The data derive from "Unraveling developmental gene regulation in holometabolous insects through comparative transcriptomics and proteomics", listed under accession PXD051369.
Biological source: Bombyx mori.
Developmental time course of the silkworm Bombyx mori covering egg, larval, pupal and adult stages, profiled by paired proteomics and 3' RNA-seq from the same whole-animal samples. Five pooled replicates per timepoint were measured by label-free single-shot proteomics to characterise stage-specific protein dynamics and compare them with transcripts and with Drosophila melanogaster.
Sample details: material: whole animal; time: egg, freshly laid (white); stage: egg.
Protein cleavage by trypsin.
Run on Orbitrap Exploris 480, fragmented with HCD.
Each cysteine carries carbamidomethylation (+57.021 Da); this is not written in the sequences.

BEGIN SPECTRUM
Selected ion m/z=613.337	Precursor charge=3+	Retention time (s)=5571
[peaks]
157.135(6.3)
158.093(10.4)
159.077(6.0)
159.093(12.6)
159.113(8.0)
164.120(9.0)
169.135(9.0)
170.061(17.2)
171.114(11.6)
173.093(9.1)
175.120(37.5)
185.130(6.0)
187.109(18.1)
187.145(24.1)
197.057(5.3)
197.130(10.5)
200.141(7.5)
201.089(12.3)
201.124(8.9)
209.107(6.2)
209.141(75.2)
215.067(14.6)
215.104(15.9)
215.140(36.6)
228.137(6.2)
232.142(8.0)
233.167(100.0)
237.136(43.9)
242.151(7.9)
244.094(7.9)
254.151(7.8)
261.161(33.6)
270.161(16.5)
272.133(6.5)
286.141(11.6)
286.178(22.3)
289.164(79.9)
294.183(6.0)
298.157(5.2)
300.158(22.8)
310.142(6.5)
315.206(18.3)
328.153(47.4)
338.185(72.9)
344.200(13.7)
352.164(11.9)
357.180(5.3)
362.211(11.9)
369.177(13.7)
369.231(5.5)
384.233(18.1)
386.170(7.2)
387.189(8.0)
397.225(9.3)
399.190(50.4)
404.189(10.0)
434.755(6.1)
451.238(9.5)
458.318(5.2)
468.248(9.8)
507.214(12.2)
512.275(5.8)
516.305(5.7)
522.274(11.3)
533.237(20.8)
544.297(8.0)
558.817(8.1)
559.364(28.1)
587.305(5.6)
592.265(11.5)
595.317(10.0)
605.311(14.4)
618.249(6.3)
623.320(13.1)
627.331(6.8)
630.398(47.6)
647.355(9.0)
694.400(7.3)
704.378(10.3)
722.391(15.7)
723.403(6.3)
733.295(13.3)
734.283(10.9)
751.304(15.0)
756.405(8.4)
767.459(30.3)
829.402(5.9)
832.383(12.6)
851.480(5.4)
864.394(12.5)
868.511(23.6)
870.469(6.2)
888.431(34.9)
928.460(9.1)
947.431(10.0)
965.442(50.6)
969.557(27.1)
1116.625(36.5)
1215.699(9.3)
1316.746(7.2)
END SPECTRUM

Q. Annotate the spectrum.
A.
209.141,a2
630.398,y6
237.136,b2
175.120,y1
1116.625,y10
767.459,y7
559.364,y5
969.557,y9
868.511,y8
286.178,internal-ATL
384.233,y7^2+
722.391,b7
605.311,b6-H2O
623.320,b6
352.164,b3
286.141,internal-DVA
522.274,b5
158.093,y1-NH3
704.378,b7-H2O
451.238,b4
1215.699,y11
558.817,y10^2+
232.142,y2
387.189,internal-DVAT
694.400,y13^2+
1316.746,y12
434.755,y8^2+
851.480,y8-NH3
458.318,y4

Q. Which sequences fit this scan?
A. HVDVATVFTTHATLLGR (99%)

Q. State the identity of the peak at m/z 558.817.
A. The peak at m/z 558.817 is y10^2+: the last 10 residues (FTTHATLLGR), charge 2+.

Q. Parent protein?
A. Glycogen [starch] synthase (A0A8R2R433), residues 207 to 223 (not unique: other genes encoding it, 2).